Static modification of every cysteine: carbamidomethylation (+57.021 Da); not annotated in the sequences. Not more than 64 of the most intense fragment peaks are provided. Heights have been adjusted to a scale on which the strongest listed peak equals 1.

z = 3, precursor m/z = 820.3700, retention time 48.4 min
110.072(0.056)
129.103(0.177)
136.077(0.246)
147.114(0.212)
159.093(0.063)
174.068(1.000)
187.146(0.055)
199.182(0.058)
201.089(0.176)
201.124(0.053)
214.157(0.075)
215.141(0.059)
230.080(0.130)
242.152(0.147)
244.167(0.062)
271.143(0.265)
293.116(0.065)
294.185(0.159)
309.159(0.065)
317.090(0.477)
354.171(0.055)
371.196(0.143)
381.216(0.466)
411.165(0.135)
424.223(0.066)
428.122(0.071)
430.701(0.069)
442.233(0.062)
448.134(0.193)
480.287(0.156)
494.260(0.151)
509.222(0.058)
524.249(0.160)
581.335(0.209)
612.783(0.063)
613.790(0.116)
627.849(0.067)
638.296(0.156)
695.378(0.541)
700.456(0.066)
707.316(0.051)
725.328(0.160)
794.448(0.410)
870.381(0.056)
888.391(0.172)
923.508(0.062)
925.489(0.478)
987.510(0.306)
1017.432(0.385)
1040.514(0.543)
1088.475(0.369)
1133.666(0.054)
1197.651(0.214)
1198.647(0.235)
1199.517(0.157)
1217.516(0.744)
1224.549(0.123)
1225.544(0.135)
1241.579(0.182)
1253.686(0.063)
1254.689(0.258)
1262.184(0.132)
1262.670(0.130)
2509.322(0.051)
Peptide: GSEHLNSYEAEW(ox)DMVNTVSFK
Estimated probability: 0.90
Other contenders: GSEHLNSYEAEWDM(ox)VNTVSFK, 0.10
The doubt is over which residue is modified.
Calculated mass: 2458.0747 Da
Source protein: TBC1 domain family member 15 (TBC1D15, Q8TC07)
Measured neutral mass: 2458.088 Da
Residues whose order the peaks leave open: G1-H4
Assignments (best match):
110.072 immonium H
129.103 y1-H2O
136.077 immonium Y
147.114 y1
159.093 immonium W
201.089 int. EA
201.124 int. TV
293.116 int. YE
294.185 y2
381.216 y3
411.165 b4
480.287 y4
509.222 b9++
524.249 b5
581.335 y5
638.296 b6
695.378 y6
707.316 b7-H2O
725.328 b7
794.448 y7
870.381 b8-H2O
888.391 b8
925.489 y8
1017.432 b9
1040.514 y9
1088.475 b10
1199.517 b11-H2O
1217.516 b11

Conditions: The origin of the sample is Homo sapiens. The digesting enzyme was trypsin. Fragmentation was carried out by HCD.